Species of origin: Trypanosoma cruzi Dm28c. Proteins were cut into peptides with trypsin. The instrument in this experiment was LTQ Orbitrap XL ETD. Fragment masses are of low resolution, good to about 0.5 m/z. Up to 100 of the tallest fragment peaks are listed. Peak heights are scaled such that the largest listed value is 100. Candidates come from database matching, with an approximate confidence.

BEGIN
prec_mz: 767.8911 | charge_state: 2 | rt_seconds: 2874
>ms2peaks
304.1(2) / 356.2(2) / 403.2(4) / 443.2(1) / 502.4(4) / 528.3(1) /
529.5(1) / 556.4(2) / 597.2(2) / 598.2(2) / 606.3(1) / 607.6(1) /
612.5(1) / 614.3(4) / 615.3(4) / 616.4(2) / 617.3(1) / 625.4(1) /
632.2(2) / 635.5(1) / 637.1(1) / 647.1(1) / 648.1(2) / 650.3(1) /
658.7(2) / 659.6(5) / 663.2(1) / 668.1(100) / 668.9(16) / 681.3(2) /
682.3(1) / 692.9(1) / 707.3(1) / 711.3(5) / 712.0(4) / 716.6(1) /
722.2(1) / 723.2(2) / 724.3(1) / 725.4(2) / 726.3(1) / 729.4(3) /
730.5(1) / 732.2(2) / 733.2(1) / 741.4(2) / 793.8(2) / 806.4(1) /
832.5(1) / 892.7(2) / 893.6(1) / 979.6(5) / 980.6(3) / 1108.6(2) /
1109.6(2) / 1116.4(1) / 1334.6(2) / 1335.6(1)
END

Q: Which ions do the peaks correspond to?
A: 304.1 (y2) | 403.2 (y3) | 502.4 (y4) | 729.4 (y6) | 979.6 (y8) | 1108.6 (y9) | 668.1 (y11^2+) | 730.5 (y6 iso1) | 980.6 (y8 iso1)

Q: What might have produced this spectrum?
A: ISPEESYNLVVER - 99%

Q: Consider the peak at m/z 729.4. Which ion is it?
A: That peak, m/z 729.4, is y6: the last 6 residues (NLVVER), charge 1+.

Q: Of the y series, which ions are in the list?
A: y2, y3, y4, y6, y8, y9 and y11.

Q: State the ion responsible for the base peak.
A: That peak, m/z 668.1, is y11^2+: the last 11 residues (PEESYNLVVER), charge 2+.